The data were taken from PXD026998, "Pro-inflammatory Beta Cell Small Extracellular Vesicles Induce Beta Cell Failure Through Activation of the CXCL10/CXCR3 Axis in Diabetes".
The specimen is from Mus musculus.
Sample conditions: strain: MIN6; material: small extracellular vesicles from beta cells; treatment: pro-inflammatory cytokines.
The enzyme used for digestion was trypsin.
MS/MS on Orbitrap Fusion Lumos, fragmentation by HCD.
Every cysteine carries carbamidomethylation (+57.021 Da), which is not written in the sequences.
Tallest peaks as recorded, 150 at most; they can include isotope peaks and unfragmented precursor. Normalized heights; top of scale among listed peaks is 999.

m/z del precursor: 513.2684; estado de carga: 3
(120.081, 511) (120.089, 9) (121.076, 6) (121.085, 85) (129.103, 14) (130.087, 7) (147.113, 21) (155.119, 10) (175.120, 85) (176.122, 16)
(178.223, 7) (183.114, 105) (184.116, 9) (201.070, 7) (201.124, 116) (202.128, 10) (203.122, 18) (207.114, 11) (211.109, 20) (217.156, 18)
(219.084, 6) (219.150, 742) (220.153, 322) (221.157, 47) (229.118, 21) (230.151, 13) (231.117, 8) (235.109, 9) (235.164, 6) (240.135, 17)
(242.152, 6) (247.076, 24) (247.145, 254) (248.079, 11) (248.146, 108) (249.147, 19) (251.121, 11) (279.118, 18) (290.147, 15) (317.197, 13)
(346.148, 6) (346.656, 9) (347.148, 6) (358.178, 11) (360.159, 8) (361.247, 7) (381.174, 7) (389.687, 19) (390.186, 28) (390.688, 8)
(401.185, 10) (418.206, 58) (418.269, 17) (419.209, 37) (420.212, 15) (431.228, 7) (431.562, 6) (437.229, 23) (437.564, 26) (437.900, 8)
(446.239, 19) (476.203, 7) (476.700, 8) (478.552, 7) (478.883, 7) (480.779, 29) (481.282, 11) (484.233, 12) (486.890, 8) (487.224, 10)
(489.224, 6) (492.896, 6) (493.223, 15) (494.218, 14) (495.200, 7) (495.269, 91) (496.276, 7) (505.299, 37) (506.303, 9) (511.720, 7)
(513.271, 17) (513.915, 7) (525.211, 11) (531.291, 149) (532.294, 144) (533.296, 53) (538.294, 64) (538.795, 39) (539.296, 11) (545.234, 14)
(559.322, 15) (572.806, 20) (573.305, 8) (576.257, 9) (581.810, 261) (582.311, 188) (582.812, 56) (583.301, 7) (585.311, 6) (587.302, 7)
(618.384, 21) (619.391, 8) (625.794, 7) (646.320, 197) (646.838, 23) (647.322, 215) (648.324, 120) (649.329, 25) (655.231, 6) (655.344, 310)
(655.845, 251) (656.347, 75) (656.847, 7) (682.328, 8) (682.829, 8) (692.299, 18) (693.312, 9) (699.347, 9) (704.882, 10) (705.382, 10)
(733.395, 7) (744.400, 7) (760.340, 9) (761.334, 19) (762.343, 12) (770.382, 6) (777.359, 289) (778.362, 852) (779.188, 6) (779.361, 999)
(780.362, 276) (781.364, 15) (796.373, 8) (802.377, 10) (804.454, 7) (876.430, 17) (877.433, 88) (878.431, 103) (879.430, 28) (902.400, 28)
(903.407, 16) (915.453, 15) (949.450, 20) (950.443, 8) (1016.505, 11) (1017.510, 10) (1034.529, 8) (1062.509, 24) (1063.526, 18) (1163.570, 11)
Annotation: 120.081 (immonium F), 121.085 (immonium F 13C), 129.103 (y1-H2O), 130.087 (y1-NH3), 147.113 (y1), 201.124 (a2), 202.128 (a2 13C), 211.109 (b2-H2O), 229.118 (b2), 230.151 (y2-H2O), 358.178 (b3-H2O), 361.247 (y3), 418.269 (y4), 437.229 (y12^3), 437.564 (y12^3 13C), 437.900 (y12^3 13C2), 480.779 (y9^2), 481.282 (y9^2 13C), 505.299 (y5), 506.303 (y5 13C), 513.271 (parent^3), 538.294 (y10^2), 538.795 (y10^2 13C), 539.296 (y10^2 13C2), 572.806 (y11-H2O^2), 573.305 (y11-H2O^2 13C), 581.810 (y11^2), 582.311 (y11^2 13C), 582.812 (y11^2 13C2), 618.384 (y6), 619.391 (y6 13C), 655.344 (y12^2), 655.845 (y12^2 13C), 656.347 (y12^2 13C2), 656.847 (y12^2 13C3), 704.882 (y13^2), 705.382 (y13^2 13C), 804.454 (y8), 902.400 (b8-H2O), 903.407 (b8-H2O 13C)
Proposed peptide: EVFSDRADLSGITK [99%]
Modified residues: none; Mass error: +3.2 ppm; Explained intensity: 28%; Backbone bonds with an ion: 11 of 13; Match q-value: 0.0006; From protein: Alpha-1-antiproteinase (SERPINA1, P34955); Protein positions: 332-345; Organism: Bos taurus; Precursor neutral mass: 1536.783 Da; Order not shown by the fragments: A7-D8, I12-T13